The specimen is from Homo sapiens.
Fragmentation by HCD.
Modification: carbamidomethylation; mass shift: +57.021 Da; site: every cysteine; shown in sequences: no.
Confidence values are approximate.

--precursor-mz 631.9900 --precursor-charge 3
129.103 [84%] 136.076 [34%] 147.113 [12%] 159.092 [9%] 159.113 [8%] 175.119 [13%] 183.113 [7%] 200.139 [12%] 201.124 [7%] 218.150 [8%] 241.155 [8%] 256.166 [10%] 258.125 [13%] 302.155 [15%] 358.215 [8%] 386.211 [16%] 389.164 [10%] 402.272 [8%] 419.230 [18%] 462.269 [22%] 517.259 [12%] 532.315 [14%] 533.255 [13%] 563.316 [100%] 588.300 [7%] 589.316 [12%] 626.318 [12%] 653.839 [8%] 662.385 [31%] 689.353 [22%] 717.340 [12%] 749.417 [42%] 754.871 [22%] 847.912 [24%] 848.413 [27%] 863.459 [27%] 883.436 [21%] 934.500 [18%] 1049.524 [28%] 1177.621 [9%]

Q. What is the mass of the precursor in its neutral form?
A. 1892.948 Da, which is the difference m/z − 1.00728 multiplied by 3.

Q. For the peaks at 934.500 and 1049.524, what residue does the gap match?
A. Gap of 115.024 observed, consistent with residue mass 115.027 for aspartate (D).

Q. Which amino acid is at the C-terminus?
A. R = arginine.

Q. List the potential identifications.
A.
1. KAWMAEKDANSVTSSLR, probability 99%

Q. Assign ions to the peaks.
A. y1 +R = 175.12, y4 +SSL = 462.27, y5 +T = 563.32, y6 +V = 662.39, y7 +S = 749.42, y8 +N = 863.46, y9 +A = 934.50, y10 +D = 1049.52, y11 +K = 1177.62, y11^2 = 589.32, y12^2 +E = 653.84, y13^2 +A = 689.35, y14^2 +M = 754.87, y15^2 +W = 847.91, y16^2 +A = 883.44, b2 +KA = 200.14, b4 +WM = 517.26, b5 +A = 588.30, b6 +E = 717.34, b2-NH3 = 183.11, precursor-NH3^3 = 626.32, internal-VT = 201.12, internal-AW = 258.13, internal-AWM = 389.16, imm W = 159.09, y15^2+i = 848.41

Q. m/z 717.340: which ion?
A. Ion: b6. m/z: 717.340. Corresponds to the first 6 residues (KAWMAE), charge 1+.

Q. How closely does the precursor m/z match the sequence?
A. Calc. m/z 631.9878, error +3.5 ppm.

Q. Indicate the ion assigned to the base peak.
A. The peak at m/z 563.316 is assigned to y5, which represents the last 5 residues (TSSLR), charge 1+.